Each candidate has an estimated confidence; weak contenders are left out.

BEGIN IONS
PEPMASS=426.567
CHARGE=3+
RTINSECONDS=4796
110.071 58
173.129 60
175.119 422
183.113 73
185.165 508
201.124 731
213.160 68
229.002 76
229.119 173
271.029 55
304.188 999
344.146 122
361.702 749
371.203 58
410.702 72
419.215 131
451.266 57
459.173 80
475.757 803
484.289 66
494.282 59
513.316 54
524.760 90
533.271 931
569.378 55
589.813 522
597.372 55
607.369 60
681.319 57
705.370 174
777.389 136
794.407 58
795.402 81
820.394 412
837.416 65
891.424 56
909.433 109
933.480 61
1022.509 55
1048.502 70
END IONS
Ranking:
* VLDIDDLYRR (prob. 99%)
Modified residues: none
Organism: Mycobacterium tuberculosis
Order not fixed by the main ion series: Y8-R9
Peaks accounted for: 175.119 [y1]; 185.165 [a2]; 201.124 [int. LD-CO]; 213.160 [b2]; 229.119 [int. LD]; 304.188 [y4^2]; 344.146 [int. DID]; 361.702 [y5^2]; 410.702 [y6-NH3^2]; 419.215 [y6^2]; 459.173 [int. DIDD]; 475.757 [y7^2]; 494.282 [y3]; 524.760 [y8-NH3^2]; 533.271 [y8^2]; 589.813 [y9^2]; 607.369 [y4]; 705.370 [y5-NH3]; 820.394 [y6-NH3]; 837.416 [y6]; 933.480 [y7-NH3]; 1048.502 [y8-NH3]

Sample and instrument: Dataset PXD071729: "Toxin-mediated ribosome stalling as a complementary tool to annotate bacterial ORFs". Source organism: Mycobacterium tuberculosis H37Rv. Digestion was done with trypsin. MS/MS acquired on Orbitrap Eclipse.